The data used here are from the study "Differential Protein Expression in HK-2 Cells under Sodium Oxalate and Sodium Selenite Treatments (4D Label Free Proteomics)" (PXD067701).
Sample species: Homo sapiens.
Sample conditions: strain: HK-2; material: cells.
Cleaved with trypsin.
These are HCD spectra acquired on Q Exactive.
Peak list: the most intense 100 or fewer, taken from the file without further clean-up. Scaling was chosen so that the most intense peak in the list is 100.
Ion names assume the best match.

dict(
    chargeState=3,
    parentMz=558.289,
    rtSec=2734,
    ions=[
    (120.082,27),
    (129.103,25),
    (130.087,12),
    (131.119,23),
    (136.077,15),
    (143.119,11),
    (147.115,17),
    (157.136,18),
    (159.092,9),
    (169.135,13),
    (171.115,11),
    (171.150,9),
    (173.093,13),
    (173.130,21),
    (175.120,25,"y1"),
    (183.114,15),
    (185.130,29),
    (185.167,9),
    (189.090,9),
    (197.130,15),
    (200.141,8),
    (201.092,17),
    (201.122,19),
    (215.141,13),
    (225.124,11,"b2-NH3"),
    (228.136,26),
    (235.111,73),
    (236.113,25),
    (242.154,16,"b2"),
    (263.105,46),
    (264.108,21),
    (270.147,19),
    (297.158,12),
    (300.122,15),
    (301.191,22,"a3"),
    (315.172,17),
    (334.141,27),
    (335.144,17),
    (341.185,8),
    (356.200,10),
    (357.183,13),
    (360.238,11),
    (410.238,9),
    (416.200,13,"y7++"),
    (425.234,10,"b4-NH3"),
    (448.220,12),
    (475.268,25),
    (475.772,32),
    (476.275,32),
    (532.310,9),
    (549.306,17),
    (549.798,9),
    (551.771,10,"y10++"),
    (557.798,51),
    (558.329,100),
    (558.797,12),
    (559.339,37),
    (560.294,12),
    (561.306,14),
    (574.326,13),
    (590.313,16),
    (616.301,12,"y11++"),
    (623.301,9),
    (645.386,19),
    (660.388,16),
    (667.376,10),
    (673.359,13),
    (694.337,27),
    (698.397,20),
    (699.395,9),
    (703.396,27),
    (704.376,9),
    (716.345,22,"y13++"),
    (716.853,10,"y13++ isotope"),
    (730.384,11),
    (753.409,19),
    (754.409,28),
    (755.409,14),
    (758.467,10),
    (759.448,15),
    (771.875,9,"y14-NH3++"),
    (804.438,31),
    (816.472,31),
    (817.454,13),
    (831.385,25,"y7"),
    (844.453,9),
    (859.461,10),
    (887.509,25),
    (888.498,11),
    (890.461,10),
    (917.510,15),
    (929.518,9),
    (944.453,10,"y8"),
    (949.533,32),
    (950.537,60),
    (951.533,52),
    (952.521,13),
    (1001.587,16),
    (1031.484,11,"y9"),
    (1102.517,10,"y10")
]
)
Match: LQSLEASLHAMESTR (uncertain, 50%) / none of these (uncertain, 50%)
Measured neutral mass: 1671.845 Da